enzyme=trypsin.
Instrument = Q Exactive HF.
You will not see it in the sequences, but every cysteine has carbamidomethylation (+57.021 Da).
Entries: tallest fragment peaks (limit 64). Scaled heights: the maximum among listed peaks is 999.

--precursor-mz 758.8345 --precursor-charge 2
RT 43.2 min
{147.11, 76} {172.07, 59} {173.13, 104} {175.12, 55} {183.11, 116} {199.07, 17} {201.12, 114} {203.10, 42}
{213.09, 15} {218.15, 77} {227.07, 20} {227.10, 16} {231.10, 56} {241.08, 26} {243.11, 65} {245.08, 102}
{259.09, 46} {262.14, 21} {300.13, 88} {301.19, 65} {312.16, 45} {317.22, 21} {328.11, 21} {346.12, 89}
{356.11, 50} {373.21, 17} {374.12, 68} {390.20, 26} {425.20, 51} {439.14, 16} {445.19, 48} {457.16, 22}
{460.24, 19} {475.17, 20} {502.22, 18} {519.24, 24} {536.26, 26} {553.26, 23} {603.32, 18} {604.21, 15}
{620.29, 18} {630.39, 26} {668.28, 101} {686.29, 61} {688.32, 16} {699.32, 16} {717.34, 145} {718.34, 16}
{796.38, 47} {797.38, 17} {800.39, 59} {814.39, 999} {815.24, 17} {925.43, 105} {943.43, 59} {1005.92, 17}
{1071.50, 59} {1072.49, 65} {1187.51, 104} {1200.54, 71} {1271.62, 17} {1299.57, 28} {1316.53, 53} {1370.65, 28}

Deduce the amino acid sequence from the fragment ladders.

Precursor: m/z 758.8345; charge: 2+; neutral mass: 1515.654 Da.

y series read C-terminus first; origin at water plus a proton (19.018):
y1 147.11: +128.09 = K
y2 262.14: +115.03 = D
y3 390.20: +128.06 = Q
y4 519.24: +129.04 = E
y5 620.29: +101.05 = T
y6 717.34: +97.05 = P
y7 814.39: +97.05 = P
y8 943.43: +129.04 = E
y9 1072.49: +129.06 = E
y10 1187.51: +115.02 = D
The last y ion falls 329.15 short of MH+, which corresponds to a stretch of undetermined residues

b series from the N-terminal end, starting value H+ (1.007):
b2 201.12: +200.11 = a gap that could be L/I + S, or T + V
b4 445.19: +244.07 = a gap that could be D + E, or M(+15.99) + P

Across the two ladders, b 201.12 to the complement of y 1187.51: 129.04 = E

These steps get as far as [gap 200.11]EDEEPPTEQDK, leaving the gaps open.

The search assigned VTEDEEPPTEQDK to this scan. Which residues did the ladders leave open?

200.11 Da is VT, whose residues add up to 200.116.
The whole peptide comes to 1515.658 Da, against 1515.654 measured.

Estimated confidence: 0.99
Assigned peaks: y1 at 147.11, a2 at 173.13, b2-H2O at 183.11, b2 at 201.12, internal TE-CO at 203.10, internal TE-H2O at 213.09, internal ED-H2O at 227.07, internal EP at 227.10, internal TE at 231.10, internal EE-H2O at 241.08, internal ED at 245.08, internal EE at 259.09, y2 at 262.14, b3-H2O at 312.16, internal TED-H2O at 328.11, internal TED at 346.12, internal EDE-H2O at 356.11, internal EDE at 374.12, y3 at 390.20, internal EPPT at 425.20, b4 at 445.19, y4-NH3 at 502.22, y4 at 519.24, internal PPTEQ at 553.26, y5 at 620.29, y6-H2O at 699.32, y6 at 717.34, y7-H2O at 796.38, y7-NH3 at 797.38, y7 at 814.39, y8-H2O at 925.43, y8 at 943.43, y9 at 1072.49, y10 at 1187.51, y11 at 1316.53